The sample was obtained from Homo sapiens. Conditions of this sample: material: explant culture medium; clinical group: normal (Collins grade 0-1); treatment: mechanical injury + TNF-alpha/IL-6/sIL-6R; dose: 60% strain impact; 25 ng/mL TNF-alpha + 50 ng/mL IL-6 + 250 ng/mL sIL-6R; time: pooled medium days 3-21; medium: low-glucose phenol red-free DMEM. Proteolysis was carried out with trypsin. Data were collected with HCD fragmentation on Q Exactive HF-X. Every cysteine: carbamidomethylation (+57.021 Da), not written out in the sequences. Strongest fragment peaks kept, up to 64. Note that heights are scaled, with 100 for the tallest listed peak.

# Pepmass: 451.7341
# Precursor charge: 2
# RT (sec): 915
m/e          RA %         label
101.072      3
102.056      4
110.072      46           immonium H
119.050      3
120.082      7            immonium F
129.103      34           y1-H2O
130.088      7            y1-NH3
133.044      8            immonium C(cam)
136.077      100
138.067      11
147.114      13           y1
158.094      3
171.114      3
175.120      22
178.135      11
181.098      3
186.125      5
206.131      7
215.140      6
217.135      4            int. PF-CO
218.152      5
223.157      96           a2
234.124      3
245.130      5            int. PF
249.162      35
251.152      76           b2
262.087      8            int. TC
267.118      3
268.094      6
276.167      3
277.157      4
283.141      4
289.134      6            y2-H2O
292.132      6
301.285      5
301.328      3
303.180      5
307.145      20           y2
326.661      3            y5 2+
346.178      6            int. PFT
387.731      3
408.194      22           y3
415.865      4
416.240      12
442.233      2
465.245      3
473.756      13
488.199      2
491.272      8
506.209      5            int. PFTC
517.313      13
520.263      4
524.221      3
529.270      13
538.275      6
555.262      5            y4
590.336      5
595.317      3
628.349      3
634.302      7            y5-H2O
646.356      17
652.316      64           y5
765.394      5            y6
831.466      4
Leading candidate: HLPFTCK, probability 99%
Mods: only the fixed ones; Chemical formula: C41H63N11O10S; Monoisotopic mass: 901.4480 Da; Error: +6.2 ppm; Matched intensity: 54%; Protein match: Aggrecan core protein (ACAN, P16112); Organism: Homo sapiens; Measured neutral mass: 901.454 Da; Cleavage: one end was not made by the enzyme; Residues whose order the peaks leave open: none